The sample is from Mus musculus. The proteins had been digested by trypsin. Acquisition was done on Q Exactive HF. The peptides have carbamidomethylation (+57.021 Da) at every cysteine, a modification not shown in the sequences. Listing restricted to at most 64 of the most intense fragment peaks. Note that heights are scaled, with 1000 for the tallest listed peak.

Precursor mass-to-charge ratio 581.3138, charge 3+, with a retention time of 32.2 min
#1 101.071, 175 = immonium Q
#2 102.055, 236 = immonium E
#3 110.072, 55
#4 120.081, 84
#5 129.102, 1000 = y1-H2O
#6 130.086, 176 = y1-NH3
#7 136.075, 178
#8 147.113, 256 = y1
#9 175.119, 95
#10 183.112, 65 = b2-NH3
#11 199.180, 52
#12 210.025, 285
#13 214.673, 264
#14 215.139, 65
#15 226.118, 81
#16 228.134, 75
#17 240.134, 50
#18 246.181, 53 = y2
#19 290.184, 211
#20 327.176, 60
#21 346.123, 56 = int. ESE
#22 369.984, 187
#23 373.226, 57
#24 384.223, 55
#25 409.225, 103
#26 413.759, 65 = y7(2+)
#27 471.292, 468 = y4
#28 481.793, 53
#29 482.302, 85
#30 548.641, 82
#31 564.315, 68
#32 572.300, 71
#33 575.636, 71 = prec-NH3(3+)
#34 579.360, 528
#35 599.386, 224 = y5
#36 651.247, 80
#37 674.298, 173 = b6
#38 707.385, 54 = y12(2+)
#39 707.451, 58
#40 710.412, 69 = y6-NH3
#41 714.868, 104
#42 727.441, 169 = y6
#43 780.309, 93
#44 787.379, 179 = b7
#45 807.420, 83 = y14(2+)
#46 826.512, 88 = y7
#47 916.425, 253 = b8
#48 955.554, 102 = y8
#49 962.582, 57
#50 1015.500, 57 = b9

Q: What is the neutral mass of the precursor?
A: Subtract 1.00728 from the m/z and multiply the result by 3: 1740.920 Da.

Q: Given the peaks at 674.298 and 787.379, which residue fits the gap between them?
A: The gap equals 113.081 and corresponds to leucine or isoleucine (L/I), which has a residue mass of 113.084.

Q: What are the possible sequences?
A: KAESEELEVQKPQVK (firm)

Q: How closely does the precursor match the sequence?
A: The error is -3.6 ppm relative to the theoretical m/z of 581.3159.

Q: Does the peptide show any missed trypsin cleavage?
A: Count: 1. Location: after K1.

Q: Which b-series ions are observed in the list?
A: b6, b7, b8 and b9.

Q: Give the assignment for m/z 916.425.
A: At m/z 916.425: b8, corresponding to the first 8 residues (KAESEELE), charge 1+.